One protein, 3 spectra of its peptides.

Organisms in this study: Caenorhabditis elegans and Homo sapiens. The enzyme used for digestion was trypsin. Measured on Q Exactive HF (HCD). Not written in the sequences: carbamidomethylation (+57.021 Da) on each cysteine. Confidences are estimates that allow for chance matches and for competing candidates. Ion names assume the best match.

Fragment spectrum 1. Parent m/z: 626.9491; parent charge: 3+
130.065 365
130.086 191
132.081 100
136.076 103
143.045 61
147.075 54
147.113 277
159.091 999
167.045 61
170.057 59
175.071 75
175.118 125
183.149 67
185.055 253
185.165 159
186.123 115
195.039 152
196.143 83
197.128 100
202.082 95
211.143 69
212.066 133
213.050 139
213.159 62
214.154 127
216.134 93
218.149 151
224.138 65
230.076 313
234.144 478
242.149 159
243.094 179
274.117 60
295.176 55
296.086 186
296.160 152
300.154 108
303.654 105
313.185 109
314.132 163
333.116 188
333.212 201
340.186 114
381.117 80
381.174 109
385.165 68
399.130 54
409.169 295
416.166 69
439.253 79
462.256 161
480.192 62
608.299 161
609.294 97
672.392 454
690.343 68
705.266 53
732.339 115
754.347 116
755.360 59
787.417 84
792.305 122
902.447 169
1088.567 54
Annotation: 147.113: y1 +K, 234.144: y2 +S, 333.212: y3 +V, 462.256: y4 +E, 672.392: y6 +PI, 787.417: y7 +D, 902.447: y8 +D, 732.339: y14 2+, 230.076: b2 +DN, 130.086: y1-NH3, 216.134: y2-H2O, 212.066: b2-H2O, 213.050: b2-NH3, 399.130: b3-NH3, 480.192: b9-H2O 2+, 202.082: a2, 147.075: SS-CO internal, 175.071: SS internal, 183.149: PI-CO internal, 186.123: GK internal, 211.143: PI internal, 274.117: WS internal, 340.186: PIE internal, 439.253: PIEV internal, 159.091: Imm-W
Sequence: DNWSSSDGKDDPIEVSK
Posterior probability: 99%

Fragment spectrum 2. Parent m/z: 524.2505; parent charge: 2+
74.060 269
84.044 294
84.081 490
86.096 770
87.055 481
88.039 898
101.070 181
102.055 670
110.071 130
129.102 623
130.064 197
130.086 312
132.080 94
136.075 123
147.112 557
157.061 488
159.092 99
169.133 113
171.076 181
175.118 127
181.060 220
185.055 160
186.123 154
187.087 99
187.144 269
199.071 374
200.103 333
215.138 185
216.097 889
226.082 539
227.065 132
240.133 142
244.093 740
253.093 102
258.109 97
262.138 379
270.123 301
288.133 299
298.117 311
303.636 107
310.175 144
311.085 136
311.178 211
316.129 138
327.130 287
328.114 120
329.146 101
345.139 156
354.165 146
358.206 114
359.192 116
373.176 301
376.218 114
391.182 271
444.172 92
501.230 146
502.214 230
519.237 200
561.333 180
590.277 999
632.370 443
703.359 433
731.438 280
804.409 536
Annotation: 147.112: y1 +K, 262.138: y2 +D, 391.182: y3 +E, 519.237: y4 +Q, 590.277: y5 +A, 703.359: y6 +I, 804.409: y7 +T, 244.093: b2 +NE, 345.139: b3 +T, 129.102: y1-H2O, 130.086: y1-NH3, 501.230: y4-H2O, 502.214: y4-NH3, 226.082: b2-H2O, 227.065: b2-NH3, 327.130: b3-H2O, 328.114: b3-NH3, 87.055: a1, 216.097: a2, 187.144: TI-CO internal, 200.103: AQ internal, 215.138: TI internal, 258.109: QE internal, 329.146: AQE internal, 444.172: AQED internal, 74.060: Imm-T, 84.044: Imm-E-H2O, 84.081: Imm-K-NH3, 86.096: Imm-L/I, 88.039: Imm-D, 101.070: Imm-Q, 102.055: Imm-E
Sequence: NETIAQEDK
Posterior probability: 99%

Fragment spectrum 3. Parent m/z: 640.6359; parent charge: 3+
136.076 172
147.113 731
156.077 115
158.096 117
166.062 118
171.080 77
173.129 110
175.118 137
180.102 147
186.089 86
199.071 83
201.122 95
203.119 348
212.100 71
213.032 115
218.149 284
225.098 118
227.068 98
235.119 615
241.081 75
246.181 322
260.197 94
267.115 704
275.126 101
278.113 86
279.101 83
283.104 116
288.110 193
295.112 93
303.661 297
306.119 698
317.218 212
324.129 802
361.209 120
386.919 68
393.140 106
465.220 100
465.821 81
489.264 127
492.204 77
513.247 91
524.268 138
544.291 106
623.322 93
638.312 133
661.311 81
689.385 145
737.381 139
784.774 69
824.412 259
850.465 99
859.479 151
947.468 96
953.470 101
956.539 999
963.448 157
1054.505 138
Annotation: 147.113: y1 +K, 246.181: y2 +V, 361.209: y3 +D, 524.268: y4 +Y, 638.312: y5 +N, 737.381: y6 +V, 824.412: y7 +S, 1054.505: y9 +TE, 295.112: b2 +M[Oxidation]F, 267.115: a2, 393.140: NYD internal, 136.076: Imm-Y
Sequence: M[Oxidation]FPHHSITESVNYDVK
Posterior probability: 99%
Probably co-isolated: GEHPGLSIGDVAK [z=2] - 218.149: y2, 317.218: y3, 324.129: b3, 489.264: y5, 689.385: y7, 956.539: y10, 963.448: b10

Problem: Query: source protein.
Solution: Nuclear pore complex protein Nup133 (NUP133, Q8WUM0, Homo sapiens).

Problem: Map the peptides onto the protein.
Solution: MFPHHSITESVNYDVK (67-82), NETIAQEDK (510-518), DNWSSSDGKDDPIEVSK (1081-1097).

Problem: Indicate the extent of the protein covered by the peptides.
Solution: 4% (42 of 1156 residues).